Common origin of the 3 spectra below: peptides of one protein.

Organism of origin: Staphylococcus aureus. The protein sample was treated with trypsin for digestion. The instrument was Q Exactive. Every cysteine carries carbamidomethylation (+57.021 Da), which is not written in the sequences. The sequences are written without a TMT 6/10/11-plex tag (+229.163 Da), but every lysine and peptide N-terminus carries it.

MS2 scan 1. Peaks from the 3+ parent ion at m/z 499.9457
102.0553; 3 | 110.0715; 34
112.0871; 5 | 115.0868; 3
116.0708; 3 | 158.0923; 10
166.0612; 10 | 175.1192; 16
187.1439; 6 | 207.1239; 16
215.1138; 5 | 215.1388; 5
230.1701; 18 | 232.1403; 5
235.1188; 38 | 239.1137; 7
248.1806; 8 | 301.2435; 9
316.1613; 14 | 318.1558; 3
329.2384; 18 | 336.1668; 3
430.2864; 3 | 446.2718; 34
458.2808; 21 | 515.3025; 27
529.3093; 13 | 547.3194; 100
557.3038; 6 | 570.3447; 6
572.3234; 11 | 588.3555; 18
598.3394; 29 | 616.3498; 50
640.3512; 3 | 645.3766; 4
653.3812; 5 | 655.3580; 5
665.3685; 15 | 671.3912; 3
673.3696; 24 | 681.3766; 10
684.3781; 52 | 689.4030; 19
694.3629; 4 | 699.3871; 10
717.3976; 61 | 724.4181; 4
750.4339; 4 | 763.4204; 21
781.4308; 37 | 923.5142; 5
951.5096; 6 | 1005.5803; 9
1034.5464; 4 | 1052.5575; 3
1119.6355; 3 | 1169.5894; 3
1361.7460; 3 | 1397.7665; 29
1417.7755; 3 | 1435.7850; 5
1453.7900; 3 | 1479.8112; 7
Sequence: VEGTTPHTITGR - firm
Peaks accounted for: 102.0553 is Imm-E | 110.0715 is Imm-H | 112.0871 is Imm-R-NH3 | 158.0923 is y1-NH3 | 175.1192 is y1 | 187.1439 is int(TI-CO) | 207.1239 is int(PH-CO) | 215.1138 is y2-NH3 | 215.1388 is int(TI) | 230.1701 is whole tag | 232.1403 is y2 | 235.1188 is int(PH) | 239.1137 is int(HT) | 301.2435 is a1 | 316.1613 is y3-NH3 | 318.1558 is int(TPH-H2O) | 329.2384 is b1 | 336.1668 is int(TPH) | 430.2864 is a2 | 446.2718 is y4 | 458.2808 is b2 | 515.3025 is b3 | 529.3093 is y5-H2O | 547.3194 is y5 | 588.3555 is a4 | 598.3394 is b4-H2O | 616.3498 is b4 | 684.3781 is y6 | 689.4030 is a5 | 699.3871 is b5-H2O | 717.3976 is b5 | 763.4204 is y7-H2O | 781.4308 is y7 | 923.5142 is a7 | 951.5096 is b7 | 1034.5464 is b8-H2O | 1052.5575 is b8 | 1169.5894 is y11

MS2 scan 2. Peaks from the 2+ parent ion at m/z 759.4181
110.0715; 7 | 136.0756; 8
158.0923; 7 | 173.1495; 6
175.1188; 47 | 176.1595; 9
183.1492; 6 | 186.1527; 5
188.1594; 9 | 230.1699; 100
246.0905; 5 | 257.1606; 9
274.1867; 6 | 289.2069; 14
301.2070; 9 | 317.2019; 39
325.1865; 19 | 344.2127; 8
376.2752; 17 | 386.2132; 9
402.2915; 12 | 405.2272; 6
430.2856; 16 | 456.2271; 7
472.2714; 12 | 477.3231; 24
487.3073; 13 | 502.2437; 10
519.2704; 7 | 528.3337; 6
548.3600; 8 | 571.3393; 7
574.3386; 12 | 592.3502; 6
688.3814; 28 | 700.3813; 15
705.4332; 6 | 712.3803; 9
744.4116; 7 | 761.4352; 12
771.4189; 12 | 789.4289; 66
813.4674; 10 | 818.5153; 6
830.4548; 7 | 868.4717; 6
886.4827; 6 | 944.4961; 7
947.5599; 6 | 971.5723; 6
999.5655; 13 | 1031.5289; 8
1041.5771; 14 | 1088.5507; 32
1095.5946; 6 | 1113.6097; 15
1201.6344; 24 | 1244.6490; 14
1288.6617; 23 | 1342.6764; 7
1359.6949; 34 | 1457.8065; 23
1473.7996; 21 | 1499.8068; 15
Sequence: SLGSNTPINMVR - firm
Peaks accounted for: 158.0923 is y1-NH3 | 175.1188 is y1 | 230.1699 is whole tag | 246.0905 is int(NM) | 257.1606 is y2-NH3 | 274.1867 is y2 | 289.2069 is a1 | 317.2019 is b1 | 325.1865 is int(PIN) | 402.2915 is a2 | 405.2272 is y3 | 430.2856 is b2 | 456.2271 is int(PINM) | 487.3073 is b3 | 502.2437 is y4-NH3 | 519.2704 is y4 | 574.3386 is b4 | 688.3814 is b5 | 712.3803 is y6-NH3 | 761.4352 is a6 | 771.4189 is b6-H2O | 789.4289 is b6 | 830.4548 is y7 | 868.4717 is b7-H2O | 886.4827 is b7 | 944.4961 is y8 | 971.5723 is a8 | 999.5655 is b8 | 1031.5289 is y9 | 1088.5507 is y10 | 1095.5946 is b9-H2O | 1113.6097 is b9 | 1201.6344 is y11 | 1244.6490 is b10

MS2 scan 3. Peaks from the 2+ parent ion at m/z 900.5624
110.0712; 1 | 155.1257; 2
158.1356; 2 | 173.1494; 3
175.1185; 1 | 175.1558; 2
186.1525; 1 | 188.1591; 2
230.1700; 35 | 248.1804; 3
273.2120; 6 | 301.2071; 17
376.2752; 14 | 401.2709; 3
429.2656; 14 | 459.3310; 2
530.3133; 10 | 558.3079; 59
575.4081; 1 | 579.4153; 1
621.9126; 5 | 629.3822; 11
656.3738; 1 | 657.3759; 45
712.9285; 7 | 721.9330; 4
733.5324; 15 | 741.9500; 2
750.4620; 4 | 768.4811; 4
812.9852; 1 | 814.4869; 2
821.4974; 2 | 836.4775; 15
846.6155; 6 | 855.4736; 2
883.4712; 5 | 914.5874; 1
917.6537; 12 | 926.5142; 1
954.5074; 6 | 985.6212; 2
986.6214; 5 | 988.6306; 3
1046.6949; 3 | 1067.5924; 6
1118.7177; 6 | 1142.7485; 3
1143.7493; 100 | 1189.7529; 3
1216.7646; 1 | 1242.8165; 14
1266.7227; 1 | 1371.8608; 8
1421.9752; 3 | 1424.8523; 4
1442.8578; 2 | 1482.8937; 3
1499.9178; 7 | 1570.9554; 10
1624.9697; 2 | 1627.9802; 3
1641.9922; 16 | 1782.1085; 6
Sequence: AQEVPEAIKK - firm
Peaks accounted for: 230.1700 is whole tag | 273.2120 is a1 | 301.2071 is b1 | 376.2752 is y1 | 401.2709 is a2 | 429.2656 is b2 | 530.3133 is a3 | 558.3079 is b3 | 621.9126 is y7++ | 629.3822 is a4 | 657.3759 is b4 | 712.9285 is b9++ | 733.5324 is y2 | 741.9500 is y9-NH3++ | 750.4620 is y9++ | 768.4811 is int(PEAIK) | 846.6155 is y3 | 855.4736 is a6 | 883.4712 is b6 | 917.6537 is y4 | 926.5142 is a7 | 954.5074 is b7 | 1046.6949 is y5 | 1067.5924 is b8 | 1143.7493 is y6 | 1242.8165 is y7 | 1371.8608 is y8 | 1424.8523 is b9 | 1482.8937 is y9-NH3 | 1499.9178 is y9

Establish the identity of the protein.
Small ribosomal subunit protein uS5 (rpsE, P66578).

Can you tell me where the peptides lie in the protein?
AQEVPEAIKK (53-62), VEGTTPHTITGR (77-88), SLGSNTPINMVR (127-138).

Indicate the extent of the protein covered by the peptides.
They cover 20% of the protein, 34 of its 166 residues.